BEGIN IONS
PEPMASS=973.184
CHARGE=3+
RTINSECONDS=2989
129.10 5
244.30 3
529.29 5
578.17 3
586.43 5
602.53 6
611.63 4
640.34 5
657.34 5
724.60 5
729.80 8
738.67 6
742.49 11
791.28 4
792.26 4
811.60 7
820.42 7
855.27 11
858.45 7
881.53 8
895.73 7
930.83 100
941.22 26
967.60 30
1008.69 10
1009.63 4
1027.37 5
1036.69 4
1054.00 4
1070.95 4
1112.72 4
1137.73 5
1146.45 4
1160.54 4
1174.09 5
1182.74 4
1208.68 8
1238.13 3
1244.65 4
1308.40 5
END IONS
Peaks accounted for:
m/z 930.83: b18++
m/z 967.60: precursor-H2O+++
m/z 742.49: y12++
m/z 855.27: y14++
m/z 1008.69: b10
m/z 1208.68: b12
m/z 529.29: y8++
m/z 1308.40: b24++
m/z 129.10: y1-H2O
m/z 1009.63: b10 iso1
m/z 1146.45: y20++
Peptide: GEAVLRPGLDAEPELSPEEQRVLERK
Probability correct: 90%
PTMs: none
Molecular formula: C125H209N37O43
Calculated mass: 2916.5305 Da
Intensity explained: 53%
Bonds covered: 6 of 25
Protein: Protein cholesin (CHLSN, Q9BRJ6)
Neutral mass: 2916.530 Da
Order not fixed by the main ion series: G1-R6, P7-D10, A11-E12, P13-E14, L15-E18, E19-E24, R25-K26

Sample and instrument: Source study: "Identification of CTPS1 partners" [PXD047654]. This one is from Homo sapiens. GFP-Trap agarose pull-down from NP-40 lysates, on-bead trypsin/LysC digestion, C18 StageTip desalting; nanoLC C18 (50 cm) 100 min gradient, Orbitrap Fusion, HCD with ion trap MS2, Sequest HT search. Sample details: strain: HEK293T; material: cells; extract: GFP-Trap immunoprecipitate, on-bead tryptic digest. The enzyme used for digestion was trypsin. Spectra were acquired by HCD fragmentation; the instrument was Orbitrap Fusion. Fragments were measured at unit resolution, so match them within 0.5 m/z.